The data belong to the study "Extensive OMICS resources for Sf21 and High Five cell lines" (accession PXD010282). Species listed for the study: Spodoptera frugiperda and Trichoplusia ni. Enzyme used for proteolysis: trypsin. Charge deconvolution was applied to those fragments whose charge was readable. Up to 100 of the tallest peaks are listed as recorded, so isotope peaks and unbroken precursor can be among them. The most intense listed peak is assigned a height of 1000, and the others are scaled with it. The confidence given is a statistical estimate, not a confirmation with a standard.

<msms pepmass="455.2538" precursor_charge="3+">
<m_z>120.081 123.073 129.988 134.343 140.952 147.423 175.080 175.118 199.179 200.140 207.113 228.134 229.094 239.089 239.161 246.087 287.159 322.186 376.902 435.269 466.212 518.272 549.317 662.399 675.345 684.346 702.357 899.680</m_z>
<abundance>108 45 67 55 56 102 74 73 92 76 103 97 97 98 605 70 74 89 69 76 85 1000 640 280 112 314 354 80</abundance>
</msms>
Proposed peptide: RVFDPSLNLFR
Confidence: 0.99
Modified residues: none | Mass error: -0.9 ppm | Explained intensity: 62% | Bond coverage: 6 of 10 | Neutral mass: 1362.740 Da
Interpreted peaks:
| m/z | ion |
|---|---|
| 518.272 | b4 |
| 549.317 | y4 |
| 702.357 | b6 |
| 684.346 | b6-H2O |
| 662.399 | y5 |
| 120.081 | b2-NH3++ |
| 228.134 | internal-LN |
| 322.186 | y2 |
| 200.140 | internal-LN-CO |
| 435.269 | y3 |
| 175.118 | y1 |